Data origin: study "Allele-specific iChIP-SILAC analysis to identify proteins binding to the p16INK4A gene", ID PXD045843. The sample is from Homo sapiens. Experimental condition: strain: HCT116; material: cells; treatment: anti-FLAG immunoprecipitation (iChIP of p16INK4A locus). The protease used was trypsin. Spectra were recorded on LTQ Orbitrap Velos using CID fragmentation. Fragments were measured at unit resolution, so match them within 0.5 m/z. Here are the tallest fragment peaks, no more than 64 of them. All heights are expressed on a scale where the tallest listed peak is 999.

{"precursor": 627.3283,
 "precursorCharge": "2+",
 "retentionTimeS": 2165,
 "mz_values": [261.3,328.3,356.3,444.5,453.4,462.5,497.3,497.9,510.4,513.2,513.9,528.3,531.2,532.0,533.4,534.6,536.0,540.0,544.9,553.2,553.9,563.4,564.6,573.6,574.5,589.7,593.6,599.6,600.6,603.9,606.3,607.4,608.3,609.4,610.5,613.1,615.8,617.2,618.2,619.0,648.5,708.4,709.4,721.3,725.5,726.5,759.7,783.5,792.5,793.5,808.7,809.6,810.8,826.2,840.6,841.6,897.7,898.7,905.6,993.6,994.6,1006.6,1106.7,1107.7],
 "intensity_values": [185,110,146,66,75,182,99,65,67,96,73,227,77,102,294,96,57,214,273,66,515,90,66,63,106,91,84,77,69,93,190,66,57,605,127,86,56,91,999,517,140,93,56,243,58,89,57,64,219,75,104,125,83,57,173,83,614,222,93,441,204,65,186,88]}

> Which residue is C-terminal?
E, glutamate.

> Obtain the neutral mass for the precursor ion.
Taking the proton mass 1.00728 off the m/z and then multiplying by 2 gives 1252.642 Da.

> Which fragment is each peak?
y2 +LE: 261.3
y5 +C(cam)GQ: 606.3
y6 +D: 721.3
y7 +A: 792.5
y8 +I: 905.6
y9 +T: 1006.6
b4: 462.5
b5 +A: 533.4
b6 +D: 648.5
b9 +C(cam)GQ: 993.6
b10 +L: 1106.7
b10(2+): 553.9
b4-H2O: 444.5
prec-H2O(2+): 618.2
b5 13C: 534.6
y5 13C: 607.4
y7 13C: 793.5
b9 13C: 994.6
b10 13C: 1107.7

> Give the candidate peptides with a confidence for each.
* K(+6)ITIADC(cam)GQLE | 0.99

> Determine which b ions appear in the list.
b4, b5, b6, b9 and b10.

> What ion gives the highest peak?
The ion observed at m/z 618.2 is prec-H2O(2+). It represents the whole peptide after loss of water.